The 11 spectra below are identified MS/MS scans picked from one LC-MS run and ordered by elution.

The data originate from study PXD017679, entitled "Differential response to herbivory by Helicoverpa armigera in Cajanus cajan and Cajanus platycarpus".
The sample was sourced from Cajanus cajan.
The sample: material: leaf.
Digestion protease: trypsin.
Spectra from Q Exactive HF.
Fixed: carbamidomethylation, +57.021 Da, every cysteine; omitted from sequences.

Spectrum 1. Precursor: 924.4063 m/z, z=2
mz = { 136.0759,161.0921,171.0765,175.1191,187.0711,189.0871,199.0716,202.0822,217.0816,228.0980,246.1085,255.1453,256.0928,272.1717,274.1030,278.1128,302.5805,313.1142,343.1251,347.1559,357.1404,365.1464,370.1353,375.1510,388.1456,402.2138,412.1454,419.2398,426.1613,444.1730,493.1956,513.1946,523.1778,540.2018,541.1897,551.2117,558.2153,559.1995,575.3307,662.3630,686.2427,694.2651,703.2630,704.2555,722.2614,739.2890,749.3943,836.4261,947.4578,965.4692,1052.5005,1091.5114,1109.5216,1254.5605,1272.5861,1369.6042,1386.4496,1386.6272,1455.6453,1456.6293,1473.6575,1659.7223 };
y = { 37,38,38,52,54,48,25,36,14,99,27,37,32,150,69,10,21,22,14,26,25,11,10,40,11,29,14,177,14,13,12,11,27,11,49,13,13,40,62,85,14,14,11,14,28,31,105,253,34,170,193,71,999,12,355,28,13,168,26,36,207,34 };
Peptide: TSGESNYGSESSSGVFPR [0.99]
Ion assignments:
136.0759,imm. Y
161.0921,a2
171.0765,b2-H2O
175.1191,y1
187.0711,int GE
189.0871,b2
199.0716,int ES-H2O
202.0822,int SN
217.0816,int ES
228.0980,b3-H2O
246.1085,b3
255.1453,y2-NH3
256.0928,int SGE-H2O
272.1717,y2
274.1030,int SGE
278.1128,int NY
347.1559,a4
357.1404,b4-H2O
365.1464,int SNY
375.1510,b4
388.1456,int GESN
402.2138,y3-NH3
419.2398,y3
444.1730,b5-H2O
558.2153,b6-H2O
559.1995,b6-NH3
575.3307,y5
662.3630,y6
722.2614,b7-NH3
739.2890,b7
749.3943,y7
836.4261,y8
947.4578,y9-H2O
965.4692,y9
1052.5005,y10
1091.5114,y11-H2O
1109.5216,y11
1272.5861,y12
1369.6042,y13-NH3
1386.6272,y13
1455.6453,y14-H2O
1456.6293,y14-NH3
1473.6575,y14
1659.7223,y16

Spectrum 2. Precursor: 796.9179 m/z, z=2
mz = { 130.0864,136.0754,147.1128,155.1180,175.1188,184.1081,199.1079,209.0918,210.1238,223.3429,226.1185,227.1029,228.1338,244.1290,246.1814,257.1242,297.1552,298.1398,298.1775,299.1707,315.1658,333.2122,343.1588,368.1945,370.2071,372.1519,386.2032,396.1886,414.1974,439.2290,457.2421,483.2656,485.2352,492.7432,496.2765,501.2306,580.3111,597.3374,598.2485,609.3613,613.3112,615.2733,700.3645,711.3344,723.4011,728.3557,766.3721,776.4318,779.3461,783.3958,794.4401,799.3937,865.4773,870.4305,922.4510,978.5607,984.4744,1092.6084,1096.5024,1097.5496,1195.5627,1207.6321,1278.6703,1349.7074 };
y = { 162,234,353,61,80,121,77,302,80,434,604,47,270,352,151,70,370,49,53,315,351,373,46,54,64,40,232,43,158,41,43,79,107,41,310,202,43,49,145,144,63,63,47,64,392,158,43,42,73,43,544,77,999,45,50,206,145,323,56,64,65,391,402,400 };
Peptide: DKAADNIAANLYSVK [0.99]
Ion assignments:
130.0864,y1-NH3
136.0754,imm. Y
147.1128,y1
226.1185,b2-H2O
227.1029,b2-NH3
228.1338,int NI
244.1290,b2
246.1814,y2
257.1242,int AAN
297.1552,b3-H2O
298.1398,b3-NH3
299.1707,int NIA
315.1658,b3
333.2122,y3
343.1588,int DNI
368.1945,b4-H2O
370.2071,int NIAA
372.1519,int AADN
386.2032,b4
414.1974,int ADNI
492.7432,b10^2+
496.2765,y4
501.2306,b5
598.2485,b6-NH3
609.3613,y5
615.2733,b6
700.3645,a7
711.3344,b7-NH3
723.4011,y6
728.3557,b7
776.4318,y7-H2O
794.4401,y7
799.3937,b8
865.4773,y8
870.4305,b9
978.5607,y9
984.4744,b10
1092.6084,y10
1097.5496,b11
1207.6321,y11
1278.6703,y12
1349.7074,y13

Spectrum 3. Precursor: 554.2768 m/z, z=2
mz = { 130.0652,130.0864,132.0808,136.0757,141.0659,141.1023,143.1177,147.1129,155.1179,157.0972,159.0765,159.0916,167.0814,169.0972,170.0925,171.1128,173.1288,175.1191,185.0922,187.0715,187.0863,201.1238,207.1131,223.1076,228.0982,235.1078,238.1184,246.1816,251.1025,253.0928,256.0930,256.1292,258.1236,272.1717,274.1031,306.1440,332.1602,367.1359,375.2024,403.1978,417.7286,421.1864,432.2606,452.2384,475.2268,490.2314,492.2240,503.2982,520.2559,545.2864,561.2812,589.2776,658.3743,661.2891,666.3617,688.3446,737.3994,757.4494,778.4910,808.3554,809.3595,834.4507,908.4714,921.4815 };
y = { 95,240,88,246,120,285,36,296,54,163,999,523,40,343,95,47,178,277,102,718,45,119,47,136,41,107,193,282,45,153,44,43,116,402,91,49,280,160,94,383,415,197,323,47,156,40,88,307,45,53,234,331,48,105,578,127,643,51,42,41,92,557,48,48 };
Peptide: DASPAYAWVK [0.99]
Ion assignments:
130.0864,y1-NH3
136.0757,imm. Y
141.1023,int PA-CO
147.1129,y1
157.0972,int SP-CO
159.0765,a2
159.0916,imm. W
167.0814,int SP-H2O
169.0972,int PA
185.0922,int SP
187.0715,b2
207.1131,int AY-CO
235.1078,int AY
238.1184,int ASP-H2O
246.1816,y2
256.0930,b3-H2O
256.1292,int ASP
258.1236,int AW
274.1031,b3
306.1440,int AYA
332.1602,int PAY
403.1978,int PAYA
417.7286,y7^2+
421.1864,int YAW
432.2606,y3
452.2384,y8-H2O^2+
492.2240,int AYAW
503.2982,y4
520.2559,int YAWV
589.2776,int PAYAW
666.3617,y5
688.3446,int PAYAWV
737.3994,y6
834.4507,y7
921.4815,y8
Probably co-isolated: DHNPTVWFADNGER (3+), giving y1 175.1191, b2 253.0928, b3 367.1359, y4 475.2268, y6 661.2891, y7 808.3554

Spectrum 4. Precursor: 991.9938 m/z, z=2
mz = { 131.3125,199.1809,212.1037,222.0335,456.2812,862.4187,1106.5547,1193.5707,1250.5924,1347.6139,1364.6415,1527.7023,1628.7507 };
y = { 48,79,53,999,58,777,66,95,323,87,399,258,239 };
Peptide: ILQTYNGSIMPNGGQSFR [0.90]
Ion assignments:
199.1809,a2
212.1037,int PN
456.2812,b4
862.4187,y8
1106.5547,y10
1193.5707,y11
1250.5924,y12
1347.6139,y13-NH3
1364.6415,y13
1527.7023,y14
1628.7507,y15

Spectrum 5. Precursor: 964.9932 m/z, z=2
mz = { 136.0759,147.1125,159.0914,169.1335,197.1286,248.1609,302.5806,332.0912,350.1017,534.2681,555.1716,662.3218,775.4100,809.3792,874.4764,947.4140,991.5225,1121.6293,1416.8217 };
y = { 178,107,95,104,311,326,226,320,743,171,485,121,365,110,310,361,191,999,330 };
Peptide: DSM[Oxidation]YPVVPGHEIAGIVTK [0.90]
Ion assignments:
136.0759,imm. Y
147.1125,y1
169.1335,int PV-CO
197.1286,int PV
248.1609,y2
332.0912,b3-H2O
350.1017,b3
534.2681,int PGHEI
1121.6293,y11
1416.8217,y14

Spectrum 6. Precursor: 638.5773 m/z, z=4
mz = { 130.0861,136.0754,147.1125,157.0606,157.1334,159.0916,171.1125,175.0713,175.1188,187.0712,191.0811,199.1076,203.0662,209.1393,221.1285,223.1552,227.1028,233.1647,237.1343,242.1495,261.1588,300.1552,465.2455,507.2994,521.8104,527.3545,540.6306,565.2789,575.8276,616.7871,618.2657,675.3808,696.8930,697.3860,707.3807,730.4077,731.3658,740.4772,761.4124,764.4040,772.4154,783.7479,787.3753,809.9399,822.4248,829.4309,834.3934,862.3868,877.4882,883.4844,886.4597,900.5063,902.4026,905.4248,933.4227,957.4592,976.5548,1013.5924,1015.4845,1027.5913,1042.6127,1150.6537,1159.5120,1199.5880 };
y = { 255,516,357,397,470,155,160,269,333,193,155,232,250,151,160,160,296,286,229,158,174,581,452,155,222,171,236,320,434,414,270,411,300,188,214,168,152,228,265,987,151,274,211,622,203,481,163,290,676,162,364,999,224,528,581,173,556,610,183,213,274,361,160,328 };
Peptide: SDCVRPFAPELEHICGRPLGLK [0.99]
Ion assignments:
130.0861,y1-NH3
147.1125,y1
175.0713,a2
203.0662,b2
507.2994,y9^2+
527.3545,y5
575.8276,y10^2+
618.2657,b5
696.8930,y12^2+
697.3860,y18^3+
730.4077,y19^3+
740.4772,y7
761.4124,y13^2+
783.7479,y20^3+
809.9399,y14^2+
834.3934,a7
862.3868,b7
883.4844,y8-NH3
900.5063,y8
905.4248,a8
933.4227,b8
1013.5924,y9
1150.6537,y10
1159.5120,b10

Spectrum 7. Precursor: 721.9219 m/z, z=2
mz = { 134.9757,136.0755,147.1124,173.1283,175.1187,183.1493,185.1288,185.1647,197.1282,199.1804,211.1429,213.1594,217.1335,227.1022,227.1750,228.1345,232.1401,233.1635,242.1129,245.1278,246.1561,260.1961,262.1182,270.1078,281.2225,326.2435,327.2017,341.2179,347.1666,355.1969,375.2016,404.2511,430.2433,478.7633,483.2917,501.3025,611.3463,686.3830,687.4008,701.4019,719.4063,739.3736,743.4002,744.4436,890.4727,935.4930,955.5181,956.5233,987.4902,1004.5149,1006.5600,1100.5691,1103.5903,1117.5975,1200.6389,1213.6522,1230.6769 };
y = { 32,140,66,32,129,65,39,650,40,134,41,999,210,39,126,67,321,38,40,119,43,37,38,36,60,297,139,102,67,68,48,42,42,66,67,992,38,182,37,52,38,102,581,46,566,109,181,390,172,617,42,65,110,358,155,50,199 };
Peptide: LVILNFGGQPSGLK [0.99]
Ion assignments:
147.1124,y1
185.1647,a2
199.1804,int IL-CO
213.1594,b2
227.1750,int IL
228.1345,int LN
242.1129,int PSG
260.1961,y2
262.1182,int NF
326.2435,b3
341.2179,int ILN
355.1969,int PSGL
375.2016,int LNF
404.2511,y4
483.2917,y5-H2O
501.3025,y5
611.3463,y6-H2O
686.3830,y7
743.4002,y8
890.4727,y9
987.4902,y10-NH3
1004.5149,y10
1100.5691,y11-NH3
1117.5975,y11
1213.6522,y12-NH3
1230.6769,y12

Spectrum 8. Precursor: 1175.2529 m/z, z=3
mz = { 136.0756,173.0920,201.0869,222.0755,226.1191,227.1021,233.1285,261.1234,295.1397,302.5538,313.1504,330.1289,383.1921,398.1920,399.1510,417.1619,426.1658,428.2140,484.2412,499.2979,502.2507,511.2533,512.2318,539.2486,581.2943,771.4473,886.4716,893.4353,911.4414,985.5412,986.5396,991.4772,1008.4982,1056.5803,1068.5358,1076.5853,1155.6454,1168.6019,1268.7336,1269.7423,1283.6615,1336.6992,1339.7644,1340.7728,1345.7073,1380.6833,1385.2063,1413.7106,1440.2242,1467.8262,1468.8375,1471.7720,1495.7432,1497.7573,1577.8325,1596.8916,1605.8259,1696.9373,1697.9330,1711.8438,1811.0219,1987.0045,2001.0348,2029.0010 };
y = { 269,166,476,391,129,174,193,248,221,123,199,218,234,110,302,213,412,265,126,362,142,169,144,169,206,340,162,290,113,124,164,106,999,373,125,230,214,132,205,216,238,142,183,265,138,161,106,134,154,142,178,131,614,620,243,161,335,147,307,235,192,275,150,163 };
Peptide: AEESLPAPPRPLSPYPYYPDFKPPTSPTPSQP [0.90]
Ion assignments:
136.0756,imm. Y
173.0920,a2
201.0869,b2
226.1191,y2-H2O
227.1021,y2-NH3
233.1285,int PY-CO
261.1234,int PY
313.1504,y3-H2O
330.1289,b3
383.1921,int PPTS
399.1510,b4-H2O
417.1619,b4
428.2140,y4
484.2412,int PTSPT
511.2533,y5-H2O
512.2318,b5-H2O
581.2943,int PPTSPT
893.4353,y9-H2O
911.4414,y9
991.4772,y10-NH3
1008.4982,y10
1283.6615,y12
1345.7073,b13
1380.6833,y13-H2O
1413.7106,y25^2+
1440.2242,y26-H2O^2+
1495.7432,y14
1497.7573,y27^2+
1577.8325,a15
1605.8259,b15
2029.0010,b18
Probably co-isolated: FDYILTQQALVAVDSGKPINR (2+), giving b3 426.1658, y4 499.2979, b4 539.2486, y7 771.4473, y8 886.4716, y9 985.5412, y10 1056.5803, y11 1155.6454, y12 1268.7336, y13 1339.7644, y14 1467.8262, y16 1696.9373

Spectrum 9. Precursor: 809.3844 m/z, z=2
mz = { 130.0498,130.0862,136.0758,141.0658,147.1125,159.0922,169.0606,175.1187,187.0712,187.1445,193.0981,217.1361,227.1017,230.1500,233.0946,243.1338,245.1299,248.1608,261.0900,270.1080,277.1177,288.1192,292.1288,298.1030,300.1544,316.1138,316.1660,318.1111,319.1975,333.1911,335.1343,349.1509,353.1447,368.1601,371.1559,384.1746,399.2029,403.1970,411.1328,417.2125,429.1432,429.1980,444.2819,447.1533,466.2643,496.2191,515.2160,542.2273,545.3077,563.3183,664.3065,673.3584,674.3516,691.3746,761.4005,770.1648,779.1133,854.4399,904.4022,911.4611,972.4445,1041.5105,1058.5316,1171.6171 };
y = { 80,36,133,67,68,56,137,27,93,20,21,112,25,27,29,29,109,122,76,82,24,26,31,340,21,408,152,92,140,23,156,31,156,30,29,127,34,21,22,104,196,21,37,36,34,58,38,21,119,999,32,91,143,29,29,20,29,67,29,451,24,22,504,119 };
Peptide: EGEMLFGYQPFATK [0.99]
Ion assignments:
130.0862,y1-NH3
136.0758,imm. Y
147.1125,y1
169.0606,b2-H2O
187.0712,b2
217.1361,int ML-CO
230.1500,y2-H2O
233.0946,int EM-CO
245.1299,int ML
248.1608,y2
261.0900,int EM
288.1192,a3
292.1288,int YQ
298.1030,b3-H2O
316.1138,b3
316.1660,int PFA
318.1111,int GEM
319.1975,y3
349.1509,int GYQ
368.1601,int FGY
417.2125,int PFAT
429.1432,b4-H2O
447.1533,b4
466.2643,y4
496.2191,int FGYQ
542.2273,b5-H2O
545.3077,y5-H2O
563.3183,y5
674.3516,y6-NH3
691.3746,y6
854.4399,y7
911.4611,y8
1041.5105,y9-NH3
1058.5316,y9
1171.6171,y10

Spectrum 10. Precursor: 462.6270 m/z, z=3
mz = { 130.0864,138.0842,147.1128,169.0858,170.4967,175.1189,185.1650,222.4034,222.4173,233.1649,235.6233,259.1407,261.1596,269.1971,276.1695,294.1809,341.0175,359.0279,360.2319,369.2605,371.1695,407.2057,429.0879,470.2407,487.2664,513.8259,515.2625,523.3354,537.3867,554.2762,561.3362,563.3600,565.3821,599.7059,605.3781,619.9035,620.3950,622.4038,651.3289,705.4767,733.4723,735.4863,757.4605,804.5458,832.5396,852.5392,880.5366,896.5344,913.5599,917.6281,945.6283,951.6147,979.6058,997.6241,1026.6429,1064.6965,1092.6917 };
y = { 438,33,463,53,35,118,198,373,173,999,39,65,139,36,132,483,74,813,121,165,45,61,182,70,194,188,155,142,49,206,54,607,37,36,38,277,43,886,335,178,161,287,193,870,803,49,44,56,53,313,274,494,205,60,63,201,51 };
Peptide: FLVIRPVGPLFK [0.99]
Ion assignments:
130.0864,y1-NH3
147.1128,y1
233.1649,a2
261.1596,b2
276.1695,y2-H2O
294.1809,y2
360.2319,b3
369.2605,int VIR
513.8259,y9^2+
561.3362,y5
563.3600,y10^2+
619.9035,y11^2+
757.4605,y7
896.5344,y8-NH3
913.5599,y8
951.6147,a9
979.6058,b9
1026.6429,y9
1064.6965,a10
1092.6917,b10

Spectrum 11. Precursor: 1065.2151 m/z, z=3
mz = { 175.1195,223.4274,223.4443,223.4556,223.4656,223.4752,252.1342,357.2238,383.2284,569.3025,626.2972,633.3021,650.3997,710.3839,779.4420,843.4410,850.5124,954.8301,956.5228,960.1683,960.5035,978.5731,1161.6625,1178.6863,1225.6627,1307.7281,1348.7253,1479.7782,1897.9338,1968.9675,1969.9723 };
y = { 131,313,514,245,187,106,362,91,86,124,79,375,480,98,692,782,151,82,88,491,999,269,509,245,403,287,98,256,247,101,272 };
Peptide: [Acetyl]-AARPLVTVQSLEGDMATDAPATLPIPDVM[Oxidation]R [0.90]
Ion assignments:
175.1195,y1
357.2238,y3-CH4SO
383.2284,int PATL
569.3025,y5-CH4SO
633.3021,y5
650.3997,b6
779.4420,y7-CH4SO
843.4410,y7
850.5124,b8
956.5228,y8
978.5731,b9
1161.6625,b11-NH3
1178.6863,b11
1225.6627,y11
1307.7281,b12
1479.7782,b14
1897.9338,b18
1968.9675,b19